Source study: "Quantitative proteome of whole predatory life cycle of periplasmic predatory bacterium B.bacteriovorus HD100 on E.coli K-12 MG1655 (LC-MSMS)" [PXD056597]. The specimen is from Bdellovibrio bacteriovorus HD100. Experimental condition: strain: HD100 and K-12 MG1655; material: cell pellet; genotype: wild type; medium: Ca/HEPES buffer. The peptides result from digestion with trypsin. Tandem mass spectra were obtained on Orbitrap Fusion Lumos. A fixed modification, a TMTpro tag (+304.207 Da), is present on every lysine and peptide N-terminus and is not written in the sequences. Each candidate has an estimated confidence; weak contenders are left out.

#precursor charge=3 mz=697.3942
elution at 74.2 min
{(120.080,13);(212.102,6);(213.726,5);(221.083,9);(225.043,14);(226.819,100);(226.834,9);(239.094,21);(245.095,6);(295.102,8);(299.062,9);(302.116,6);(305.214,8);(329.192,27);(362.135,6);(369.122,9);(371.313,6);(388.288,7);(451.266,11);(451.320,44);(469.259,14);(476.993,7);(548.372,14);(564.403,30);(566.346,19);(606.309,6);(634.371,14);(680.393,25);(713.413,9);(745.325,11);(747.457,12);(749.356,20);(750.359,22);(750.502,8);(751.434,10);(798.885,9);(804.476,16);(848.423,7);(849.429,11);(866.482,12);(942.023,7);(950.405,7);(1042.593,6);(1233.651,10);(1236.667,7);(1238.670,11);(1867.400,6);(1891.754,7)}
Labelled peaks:
mz,ion
451.32,y1 +K
564.40,y2 +L
750.50,y4 +SV
634.37,b3 +TVE
747.46,b4 +I
804.48,b5 +G
305.21,cleaved tag
Hits:
  TVEIGPM[Oxidation]YESVLK: 99%
Mods: oxidation on M7
Molecular formula: C82[13C]14H158N16[15N]4O28S
Precursor mass error: -0.9 ppm
Intensity explained: 20%
Source protein: Glutamine-dependent NAD(+) synthetase (nadE, Q6MGT5)
Protein positions: 350-362
Taxon: Bdellovibrio bacteriovorus
Neutral mass: 2089.161 Da
Stretches of unproven order: T1-E3, P6-E9, S10-V11